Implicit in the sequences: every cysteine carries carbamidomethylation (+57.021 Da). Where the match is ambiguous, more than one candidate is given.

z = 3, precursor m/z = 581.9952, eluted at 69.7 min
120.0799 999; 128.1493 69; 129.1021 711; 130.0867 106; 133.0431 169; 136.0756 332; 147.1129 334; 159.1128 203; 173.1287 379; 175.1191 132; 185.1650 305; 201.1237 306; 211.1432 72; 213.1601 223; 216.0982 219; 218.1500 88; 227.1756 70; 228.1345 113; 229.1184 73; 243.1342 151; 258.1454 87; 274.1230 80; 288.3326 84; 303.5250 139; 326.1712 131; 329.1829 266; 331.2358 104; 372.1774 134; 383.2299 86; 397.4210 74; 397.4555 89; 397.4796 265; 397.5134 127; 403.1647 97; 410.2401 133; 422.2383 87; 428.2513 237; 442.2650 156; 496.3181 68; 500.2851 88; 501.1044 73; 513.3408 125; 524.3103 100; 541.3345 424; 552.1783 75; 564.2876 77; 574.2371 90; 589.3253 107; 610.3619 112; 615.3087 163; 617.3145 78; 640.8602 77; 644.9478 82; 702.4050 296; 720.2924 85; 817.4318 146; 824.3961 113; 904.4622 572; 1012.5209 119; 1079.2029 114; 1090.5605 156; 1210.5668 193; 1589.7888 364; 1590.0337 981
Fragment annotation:
ion	m/z
y1 +K	147.1129
y2 +A	218.1500
y3 +I	331.2358
y5 +EE	589.3253
y6 +I	702.4050
y7 +D	817.4318
y8 +S	904.4622
y10 +SV	1090.5605
b2 +LV	213.1601
b4 +TN	428.2513
b5 +I	541.3345
y1-H2O	129.1021
y1-NH3	130.0867
y2-NH3	201.1237
y4-H2O	442.2650
b4-H2O	410.2401
b5-NH3	524.3103
a2	185.1650
a5	513.3408
internal-TNI	329.1829
internal-IEE	372.1774
Peptide: LVTNIISVSDIEEIAK (very strong, 99%)
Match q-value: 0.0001 | Observed mass: 1742.964 Da | Order not shown by the fragments: L1-V2, T3-N4, S7-V8

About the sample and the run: Organism(s): Schistosoma mansoni. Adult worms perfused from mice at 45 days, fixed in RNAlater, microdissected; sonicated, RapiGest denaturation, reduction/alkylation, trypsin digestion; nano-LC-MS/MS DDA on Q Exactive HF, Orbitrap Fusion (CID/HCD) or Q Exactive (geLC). Sample conditions: material: esophageal fragment; time: adult, 45 days after mouse infection. Digestion: trypsin.